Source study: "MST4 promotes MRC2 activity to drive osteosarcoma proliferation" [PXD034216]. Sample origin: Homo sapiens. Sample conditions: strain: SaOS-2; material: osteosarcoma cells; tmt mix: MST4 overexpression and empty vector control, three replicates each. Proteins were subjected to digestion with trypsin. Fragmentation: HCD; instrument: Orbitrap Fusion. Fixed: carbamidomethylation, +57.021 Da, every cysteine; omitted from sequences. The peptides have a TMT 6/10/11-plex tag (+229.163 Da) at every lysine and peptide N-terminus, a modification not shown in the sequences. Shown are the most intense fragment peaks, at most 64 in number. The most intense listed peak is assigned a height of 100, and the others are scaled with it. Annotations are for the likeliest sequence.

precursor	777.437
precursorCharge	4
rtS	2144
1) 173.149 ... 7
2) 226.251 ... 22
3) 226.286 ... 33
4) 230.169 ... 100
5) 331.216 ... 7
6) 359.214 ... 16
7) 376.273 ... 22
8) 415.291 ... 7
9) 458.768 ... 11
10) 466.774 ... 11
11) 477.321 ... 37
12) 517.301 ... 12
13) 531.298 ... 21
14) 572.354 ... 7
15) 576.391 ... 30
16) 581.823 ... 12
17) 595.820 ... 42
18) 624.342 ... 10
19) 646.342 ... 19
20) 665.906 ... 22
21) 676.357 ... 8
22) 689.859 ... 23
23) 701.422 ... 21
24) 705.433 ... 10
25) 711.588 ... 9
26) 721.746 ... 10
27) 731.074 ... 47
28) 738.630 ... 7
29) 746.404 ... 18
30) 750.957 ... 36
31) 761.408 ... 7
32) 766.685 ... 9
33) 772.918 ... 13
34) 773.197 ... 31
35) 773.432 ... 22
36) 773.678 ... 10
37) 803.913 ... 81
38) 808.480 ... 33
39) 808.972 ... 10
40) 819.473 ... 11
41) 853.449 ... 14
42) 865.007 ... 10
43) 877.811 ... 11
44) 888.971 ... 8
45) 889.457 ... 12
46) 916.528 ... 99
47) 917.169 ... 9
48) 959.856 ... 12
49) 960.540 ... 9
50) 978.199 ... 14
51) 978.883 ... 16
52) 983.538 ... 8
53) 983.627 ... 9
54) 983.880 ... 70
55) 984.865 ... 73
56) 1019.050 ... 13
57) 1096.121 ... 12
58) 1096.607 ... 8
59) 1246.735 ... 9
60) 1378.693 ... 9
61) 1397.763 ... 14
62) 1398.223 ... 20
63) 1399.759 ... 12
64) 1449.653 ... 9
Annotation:
ion	m/z
y1	376.273
y2	477.321
y3	576.391
y4	705.433
y5	819.473
y6	916.528
y6++	458.768
y8++	665.906
y9++	701.422
y10++	750.957
y11++	808.480
y12++	865.007
b1	359.214
b4++	466.774
b5++	531.298
b6++	595.820
b7++	646.342
b8	1378.693
b8++	689.859
b9++	746.404
b10++	803.913
b11++	853.449
b12++	888.971
b14++	1096.121
b14+++	731.074
a1	331.216
whole tag	230.169
Ranking:
1. ESKEEETSIDVAGKPNEVTK, 99%
Modifications: only the fixed ones
Chemical formula: C123[13C]16H232N28[15N]4O46
Calculated mass: 3105.7217 Da
Intensity explained: 57%
Protein: Monocarboxylate transporter 1 (SLC16A1, P53985)
Location: 460-479
Order not fixed by the main ion series: S2-E4, G13-K14